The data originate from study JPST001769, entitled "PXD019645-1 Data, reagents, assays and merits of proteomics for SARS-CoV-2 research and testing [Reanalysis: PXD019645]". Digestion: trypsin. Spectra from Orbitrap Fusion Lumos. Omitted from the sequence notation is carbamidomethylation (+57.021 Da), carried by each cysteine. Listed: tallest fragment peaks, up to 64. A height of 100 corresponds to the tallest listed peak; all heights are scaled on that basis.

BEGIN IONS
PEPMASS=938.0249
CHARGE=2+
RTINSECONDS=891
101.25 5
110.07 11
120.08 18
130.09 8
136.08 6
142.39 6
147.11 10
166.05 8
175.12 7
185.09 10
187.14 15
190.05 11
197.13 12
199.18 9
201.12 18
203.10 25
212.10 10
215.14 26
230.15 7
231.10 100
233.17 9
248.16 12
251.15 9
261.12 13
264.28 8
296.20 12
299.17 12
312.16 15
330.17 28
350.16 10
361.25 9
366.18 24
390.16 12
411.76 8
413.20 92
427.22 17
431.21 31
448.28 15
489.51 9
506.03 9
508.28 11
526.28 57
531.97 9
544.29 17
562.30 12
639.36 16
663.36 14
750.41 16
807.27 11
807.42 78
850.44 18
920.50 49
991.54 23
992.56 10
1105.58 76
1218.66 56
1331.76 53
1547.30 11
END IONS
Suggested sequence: TEVTIIINALGSNTSLTK, probability 99%
Modified residues: none
Precursor error: -0.4 ppm
Bonds covered: 14 of 17
Residues whose order the peaks leave open: T1-E2, G11-S12, N13-T14
Assignments:
* 231.10 = b2
* 413.20 = b4-H2O
* 807.42 = y8
* 1105.58 = y11
* 526.28 = b5-H2O
* 1218.66 = y12
* 1331.76 = y13
* 920.50 = y9
* 431.21 = b4
* 330.17 = b3
* 215.14 = internal TI
* 203.10 = a2
* 991.54 = y10
* 201.12 = internal VT
* 544.29 = y11-H2O^2
* 639.36 = b6-H2O
* 448.28 = y4
* 187.14 = internal TI-CO
* 312.16 = b3-H2O
* 663.36 = y6
* 299.17 = internal INA
* 248.16 = y2
* 390.16 = internal SNTS
* 197.13 = internal TI-H2O
* 147.11 = y1
* 361.25 = y3
* 130.09 = y1-NH3
* 230.15 = y2-H2O